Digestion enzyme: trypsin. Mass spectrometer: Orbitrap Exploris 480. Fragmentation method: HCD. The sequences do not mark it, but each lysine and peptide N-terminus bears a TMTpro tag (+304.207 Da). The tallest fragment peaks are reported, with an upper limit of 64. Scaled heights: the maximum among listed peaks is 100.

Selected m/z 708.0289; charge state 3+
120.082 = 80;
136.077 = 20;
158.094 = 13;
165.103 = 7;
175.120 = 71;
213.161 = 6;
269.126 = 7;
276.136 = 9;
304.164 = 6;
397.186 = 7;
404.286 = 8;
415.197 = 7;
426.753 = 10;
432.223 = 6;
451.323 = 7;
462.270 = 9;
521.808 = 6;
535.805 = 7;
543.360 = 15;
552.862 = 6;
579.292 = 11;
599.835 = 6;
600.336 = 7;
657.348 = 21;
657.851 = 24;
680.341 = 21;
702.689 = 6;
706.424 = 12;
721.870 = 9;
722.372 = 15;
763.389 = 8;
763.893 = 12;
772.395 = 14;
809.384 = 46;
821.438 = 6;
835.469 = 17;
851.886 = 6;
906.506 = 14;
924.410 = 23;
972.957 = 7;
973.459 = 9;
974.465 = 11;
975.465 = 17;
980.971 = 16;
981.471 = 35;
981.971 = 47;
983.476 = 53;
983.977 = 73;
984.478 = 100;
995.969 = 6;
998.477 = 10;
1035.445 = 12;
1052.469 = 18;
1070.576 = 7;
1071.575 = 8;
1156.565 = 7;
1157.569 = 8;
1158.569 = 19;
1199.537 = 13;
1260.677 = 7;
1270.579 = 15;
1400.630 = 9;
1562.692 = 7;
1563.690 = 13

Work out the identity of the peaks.
- 175.120: y(1) +R
- 304.164: y(2) +E
- 432.223: y(3) +Q
- 579.292: y(4) +F
- 680.341: y(5) +T
- 809.384: y(6) +E
- 924.410: y(7) +D
- 1052.469: y(8) +Q
- 1199.537: y(9) +F
- 1270.579: y(10) +A
- 1562.692: y(12) +YE
- 404.286: b(1) +V
- 426.753: b(4)++ +RYE
- 462.270: b(5)++ +A
- 535.805: b(6)++ +F
- 599.835: b(7)++ +Q
- 657.348: b(8)++ +D
- 721.870: b(9)++ +E
- 772.395: b(10)++ +T
- 158.094: y(1)-NH3
- 415.197: y(3)-NH3
- 1035.445: y(8)-NH3
- 543.360: b(2)-NH3
- 706.424: b(3)-NH3
- 835.469: b(4)-NH3
- 906.506: b(5)-NH3
- 763.389: b(10)-H2O++
- 276.136: int(FQ)
- 120.082: Imm-F
- 136.077: Imm-Y
- 600.336: b(7)++ 13C
- 657.851: b(8)++ 13C
- 763.893: b(10)-H2O++ 13C

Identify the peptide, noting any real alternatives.
VRYEAFQDETFQER [secure, 99%]

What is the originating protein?
Hephaestin (Heph, Q9Z0Z4), residues 431 to 444.

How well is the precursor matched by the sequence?
Computed m/z 708.0223, giving +9.3 ppm error.